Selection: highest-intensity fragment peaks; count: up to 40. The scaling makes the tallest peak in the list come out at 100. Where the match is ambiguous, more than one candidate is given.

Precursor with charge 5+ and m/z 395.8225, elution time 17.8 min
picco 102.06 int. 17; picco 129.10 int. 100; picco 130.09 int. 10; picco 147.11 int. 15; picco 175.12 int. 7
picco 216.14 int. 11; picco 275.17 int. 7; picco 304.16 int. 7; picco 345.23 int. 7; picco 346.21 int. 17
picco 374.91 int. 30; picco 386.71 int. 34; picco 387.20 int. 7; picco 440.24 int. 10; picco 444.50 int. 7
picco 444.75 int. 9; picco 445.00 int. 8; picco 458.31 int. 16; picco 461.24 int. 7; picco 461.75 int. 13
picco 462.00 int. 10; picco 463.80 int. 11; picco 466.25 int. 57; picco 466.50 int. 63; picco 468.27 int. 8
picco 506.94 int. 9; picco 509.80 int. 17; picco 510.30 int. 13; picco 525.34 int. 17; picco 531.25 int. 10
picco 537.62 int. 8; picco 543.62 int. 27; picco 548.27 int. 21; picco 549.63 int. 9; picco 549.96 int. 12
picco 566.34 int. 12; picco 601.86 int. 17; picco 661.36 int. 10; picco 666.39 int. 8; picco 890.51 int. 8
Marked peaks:
mz,ion
147.11,y1 +K
275.17,y3 +GA
346.21,y4 +A
461.24,y5 +D
548.27,y6 +S
661.36,y7 +L
890.51,y9 +TK
509.80,y10^2 +K
566.34,y11^2 +L
601.86,y12^2 +A
666.39,y13^2 +E
468.27,y14^3 +A
549.63,y16^3 +ED
129.10,y1-H2O
130.09,y1-NH3
531.25,y6-NH3
102.06,Imm-E
549.96,y16^3 13C
ID: ISKEDAEALKTKLSDAGAK
Reliability: almost certain
Calculated mass: 1974.0633 Da
Backbone bonds with an ion: 13 of 18
Protein match: Large ribosomal subunit protein bL12 (rplL, A0A8S0WEH6)
Position in protein: 104-122
Organism: Acididesulfobacillus acetoxydans
Precursor neutral mass: 1974.076 Da

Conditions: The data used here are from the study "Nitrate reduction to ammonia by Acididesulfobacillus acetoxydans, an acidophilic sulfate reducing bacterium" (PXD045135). The sample material stems from Acididesulfobacillus acetoxydans. Conditions of this sample: strain: DSM 29876; material: cells; medium: anoxic basal medium with glycerol and yeast extract; time: mid-exponential phase; treatment: sulfate as electron acceptor (20 mM sulfate). Proteins were cut into peptides with trypsin. Data were collected with HCD fragmentation on Orbitrap Exploris 480.